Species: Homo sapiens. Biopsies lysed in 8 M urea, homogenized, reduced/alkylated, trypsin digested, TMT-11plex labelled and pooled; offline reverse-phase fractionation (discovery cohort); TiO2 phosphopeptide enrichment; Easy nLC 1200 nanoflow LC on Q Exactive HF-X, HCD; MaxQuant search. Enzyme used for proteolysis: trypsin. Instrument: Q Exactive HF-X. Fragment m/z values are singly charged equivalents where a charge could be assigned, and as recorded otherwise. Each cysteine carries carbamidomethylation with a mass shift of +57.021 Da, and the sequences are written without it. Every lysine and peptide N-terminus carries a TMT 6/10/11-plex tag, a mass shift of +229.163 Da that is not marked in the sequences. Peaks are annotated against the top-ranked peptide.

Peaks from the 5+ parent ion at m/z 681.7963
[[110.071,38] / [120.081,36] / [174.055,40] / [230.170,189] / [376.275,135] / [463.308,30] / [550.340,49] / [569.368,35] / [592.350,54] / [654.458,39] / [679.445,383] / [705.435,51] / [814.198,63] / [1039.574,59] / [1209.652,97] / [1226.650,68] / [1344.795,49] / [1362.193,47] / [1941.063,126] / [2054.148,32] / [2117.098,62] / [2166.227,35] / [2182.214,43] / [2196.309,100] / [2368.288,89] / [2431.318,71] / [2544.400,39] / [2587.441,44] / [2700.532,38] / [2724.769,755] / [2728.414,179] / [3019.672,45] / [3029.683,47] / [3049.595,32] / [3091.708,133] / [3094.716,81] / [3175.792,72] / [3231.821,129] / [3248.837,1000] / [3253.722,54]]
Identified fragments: y1 +K (376.275) | y3 +TD (592.350) | y4 +L (705.435) | y12 (2196.309) | b6 (1209.652) | b11 (2117.098) | b13 +IK (2587.441) | b14 +I (2700.532) | b17 +LTD (3029.683) | tag ion (230.170)
Top candidate: YSQKEDKYEEEIKILTDK
Confidence: 0.90
Close rivals: n/a
PTMs: only the fixed ones | Elemental formula: C140[13C]20H259N28[15N]5O46 | Calculated mass: 3403.9465 Da | Precursor mass error: -0.4 ppm | Intensity explained: 18% | Organism: Homo sapiens | Stretches of unproven order: Y1-D6, K7-E11, I12-K13, T16-D17